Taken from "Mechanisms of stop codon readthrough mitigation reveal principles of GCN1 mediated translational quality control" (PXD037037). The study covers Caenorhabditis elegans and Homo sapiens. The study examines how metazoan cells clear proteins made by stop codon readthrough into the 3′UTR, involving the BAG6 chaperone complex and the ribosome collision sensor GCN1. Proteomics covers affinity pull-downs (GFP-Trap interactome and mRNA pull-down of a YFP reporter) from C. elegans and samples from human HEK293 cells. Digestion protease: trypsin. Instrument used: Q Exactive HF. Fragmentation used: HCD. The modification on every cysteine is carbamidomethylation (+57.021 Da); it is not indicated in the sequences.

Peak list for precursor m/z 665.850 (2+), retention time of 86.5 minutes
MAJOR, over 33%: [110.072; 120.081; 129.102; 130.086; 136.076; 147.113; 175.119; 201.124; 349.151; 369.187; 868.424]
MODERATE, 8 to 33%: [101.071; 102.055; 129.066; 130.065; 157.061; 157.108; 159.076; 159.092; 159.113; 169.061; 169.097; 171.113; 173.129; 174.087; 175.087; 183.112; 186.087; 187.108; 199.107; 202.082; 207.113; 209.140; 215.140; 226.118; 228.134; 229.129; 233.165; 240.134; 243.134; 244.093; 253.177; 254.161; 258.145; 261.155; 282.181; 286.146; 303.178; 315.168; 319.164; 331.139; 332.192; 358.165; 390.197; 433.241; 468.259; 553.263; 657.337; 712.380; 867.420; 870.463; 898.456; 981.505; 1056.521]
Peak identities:
| m/z | ion |
|---|---|
| 101.071 | imm(Q) |
| 120.081 | imm(F) |
| 129.102 | y1-H2O |
| 130.086 | y1-NH3 |
| 147.113 | y1 |
| 159.092 | imm(W) |
| 254.161 | b2 |
| 258.145 | y2-NH3 |
| 315.168 | y3-NH3 |
| 332.192 | y3 |
| 369.187 | b3 |
| 433.241 | y4 |
| 468.259 | b4 |
| 657.337 | precursor-NH3^2 |
| 712.380 | b6 |
| 870.463 | a7 |
| 898.456 | b7 |
| 981.505 | b8-H2O |
| 1056.521 | b9 |
Suggested sequence: RPDVPFWTGQK
Confidence in the match: secure
PTMs: none
Share of listed intensity explained: 40%
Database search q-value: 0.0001
Taxon: Caenorhabditis elegans
Residues whose order the peaks leave open: R1-P2, P5-F6